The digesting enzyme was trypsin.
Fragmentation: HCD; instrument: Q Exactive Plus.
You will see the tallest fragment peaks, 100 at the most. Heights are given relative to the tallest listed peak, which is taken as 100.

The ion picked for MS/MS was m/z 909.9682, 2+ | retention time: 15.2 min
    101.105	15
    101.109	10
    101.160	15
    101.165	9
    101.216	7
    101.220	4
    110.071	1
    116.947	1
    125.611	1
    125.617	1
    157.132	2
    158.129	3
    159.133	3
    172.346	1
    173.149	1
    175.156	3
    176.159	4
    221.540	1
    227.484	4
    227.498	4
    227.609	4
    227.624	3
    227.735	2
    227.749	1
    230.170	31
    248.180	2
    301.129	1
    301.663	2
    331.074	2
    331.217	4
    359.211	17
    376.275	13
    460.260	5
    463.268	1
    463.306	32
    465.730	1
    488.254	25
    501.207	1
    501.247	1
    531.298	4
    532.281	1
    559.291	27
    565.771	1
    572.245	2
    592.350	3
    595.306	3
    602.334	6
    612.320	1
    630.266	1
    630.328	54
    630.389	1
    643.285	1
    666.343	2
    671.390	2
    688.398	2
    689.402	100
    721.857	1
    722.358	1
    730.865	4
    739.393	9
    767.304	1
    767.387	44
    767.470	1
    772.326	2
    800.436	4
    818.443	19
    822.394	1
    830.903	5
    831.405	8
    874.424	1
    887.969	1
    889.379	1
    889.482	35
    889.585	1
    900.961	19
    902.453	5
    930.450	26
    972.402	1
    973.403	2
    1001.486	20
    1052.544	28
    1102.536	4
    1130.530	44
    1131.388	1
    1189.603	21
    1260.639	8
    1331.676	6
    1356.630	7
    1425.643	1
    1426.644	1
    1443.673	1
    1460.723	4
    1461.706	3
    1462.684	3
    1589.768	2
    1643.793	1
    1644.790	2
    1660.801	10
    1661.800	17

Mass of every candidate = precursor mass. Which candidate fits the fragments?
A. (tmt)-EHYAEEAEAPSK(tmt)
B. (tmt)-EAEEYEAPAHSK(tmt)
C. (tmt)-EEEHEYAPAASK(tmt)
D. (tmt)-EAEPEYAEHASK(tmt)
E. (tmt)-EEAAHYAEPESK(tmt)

E: (tmt)-EEAAHYAEPESK(tmt). Matched b and y fragment ions: 7 for A, 10 for B, 10 for C, 11 for D and 26 for E.

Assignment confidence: 99%
Interpreted peaks: 110.07 imm H | 230.17 cleaved tag | 301.13 internal-HY | 331.22 a(1) | 359.21 b(1) | 376.28 y(1) | 460.26 a(2) | 463.31 y(2) | 465.73 b(6) 2+ | 488.25 b(2) | 501.21 internal-HYAE | 501.25 b(7) 2+ | 531.30 a(3) | 559.29 b(3) | 565.77 b(8) 2+ | 592.35 y(3) | 595.31 y(8) 2+ | 602.33 a(4) | 612.32 b(4)-H2O | 630.33 b(4) | 666.34 y(10) 2+ | 671.39 y(4)-H2O | 689.40 y(4) | 721.86 y(11)-H2O 2+ | 722.36 y(11)-H2O 2+ 13C | 730.87 y(11) 2+ | 739.39 a(5) | 767.39 b(5) | 800.44 y(5)-H2O | 818.44 y(5) | 889.48 y(6) | 900.96 prec-H2O 2+ | 902.45 a(6) | 930.45 b(6) | 1001.49 b(7) | 1052.54 y(7) | 1102.54 a(8) | 1130.53 b(8) | 1189.60 y(8) | 1260.64 y(9) | 1331.68 y(10) | 1356.63 b(10) | 1425.64 b(11)-H2O | 1426.64 b(11)-H2O 13C | 1460.72 y(11)